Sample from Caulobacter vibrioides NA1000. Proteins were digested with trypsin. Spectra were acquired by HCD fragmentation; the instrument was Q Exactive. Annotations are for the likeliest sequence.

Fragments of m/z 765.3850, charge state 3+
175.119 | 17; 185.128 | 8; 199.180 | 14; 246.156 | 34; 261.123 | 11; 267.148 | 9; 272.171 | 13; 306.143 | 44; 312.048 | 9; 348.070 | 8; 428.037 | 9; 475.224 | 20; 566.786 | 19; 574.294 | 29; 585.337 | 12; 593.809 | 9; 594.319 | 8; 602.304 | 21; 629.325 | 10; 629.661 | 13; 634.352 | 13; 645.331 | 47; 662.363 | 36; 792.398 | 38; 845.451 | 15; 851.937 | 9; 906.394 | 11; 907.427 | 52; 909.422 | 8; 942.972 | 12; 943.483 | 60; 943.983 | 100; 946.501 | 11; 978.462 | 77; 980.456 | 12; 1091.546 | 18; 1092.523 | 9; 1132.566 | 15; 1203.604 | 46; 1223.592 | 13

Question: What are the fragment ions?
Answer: y1 (175.119), y2 (246.156), y4 (475.224), y5 (574.294), y6 (645.331), y7 (792.398), y8 (907.427), y9 (978.462), y10 (1091.546), b5 (585.337), b7 (845.451), b8 (946.501), b10 (1132.566), b10++ (566.786), b11 (1203.604), b11++ (602.304), a2 (199.180), internal AI (185.128), internal PY (261.123)

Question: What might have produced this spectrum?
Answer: LISRDPYTGEAIADFAVNDAR (0.99)

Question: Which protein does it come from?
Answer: N-succinylglutamate 5-semialdehyde dehydrogenase 1 (astD1, Q9AAL5), residues 6 to 26.

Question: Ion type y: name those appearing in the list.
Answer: y1, y2, y4, y5, y6, y7, y8, y9 and y10.